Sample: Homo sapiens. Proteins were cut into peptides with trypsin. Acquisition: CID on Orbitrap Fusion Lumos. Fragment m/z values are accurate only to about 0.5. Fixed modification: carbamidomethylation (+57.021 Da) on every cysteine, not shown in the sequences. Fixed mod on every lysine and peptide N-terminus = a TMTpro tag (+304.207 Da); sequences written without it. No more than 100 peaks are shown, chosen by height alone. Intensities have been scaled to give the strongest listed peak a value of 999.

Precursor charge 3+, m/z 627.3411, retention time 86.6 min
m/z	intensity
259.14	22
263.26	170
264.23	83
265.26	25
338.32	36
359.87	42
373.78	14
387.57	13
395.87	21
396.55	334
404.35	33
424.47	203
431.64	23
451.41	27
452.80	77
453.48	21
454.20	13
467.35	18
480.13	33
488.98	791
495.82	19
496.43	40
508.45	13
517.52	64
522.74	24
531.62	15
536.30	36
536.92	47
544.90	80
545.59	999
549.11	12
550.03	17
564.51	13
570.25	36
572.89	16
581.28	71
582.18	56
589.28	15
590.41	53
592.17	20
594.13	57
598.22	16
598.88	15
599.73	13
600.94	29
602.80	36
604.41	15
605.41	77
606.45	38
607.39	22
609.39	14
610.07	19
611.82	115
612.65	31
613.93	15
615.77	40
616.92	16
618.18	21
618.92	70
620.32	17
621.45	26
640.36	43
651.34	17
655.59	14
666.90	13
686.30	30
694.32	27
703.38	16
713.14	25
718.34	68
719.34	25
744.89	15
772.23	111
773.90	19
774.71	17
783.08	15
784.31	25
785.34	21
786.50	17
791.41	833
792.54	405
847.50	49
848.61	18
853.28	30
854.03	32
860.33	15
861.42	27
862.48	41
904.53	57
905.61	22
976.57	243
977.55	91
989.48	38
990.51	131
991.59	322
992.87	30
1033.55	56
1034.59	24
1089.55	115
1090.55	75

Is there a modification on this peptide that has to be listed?
No modification to report.

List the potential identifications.
VSNLEELPLNEYR
Posterior probability: 99%
Other possibilities: none close

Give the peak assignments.
- 545.59: b7++
- 791.41: y6
- 488.98: b6++
- 792.54: y6 iso1
- 396.55: y6++
- 976.57: b6
- 424.47: b5++
- 1089.55: b7
- 772.23: b11++
- 977.55: b6 iso1
- 452.80: y7++
- 605.41: b3
- 1090.55: b7 iso1
- 581.28: y4
- 904.53: y7
- 1033.55: y8
- 847.50: b5
- 606.45: b3 iso1
- 338.32: y2
- 404.35: b1
- 694.32: y5
- 1034.59: y8 iso1
- 905.61: y7 iso1
- 848.61: b5 iso1

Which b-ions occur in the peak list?
b1, b3, b5, b6, b7 and b11.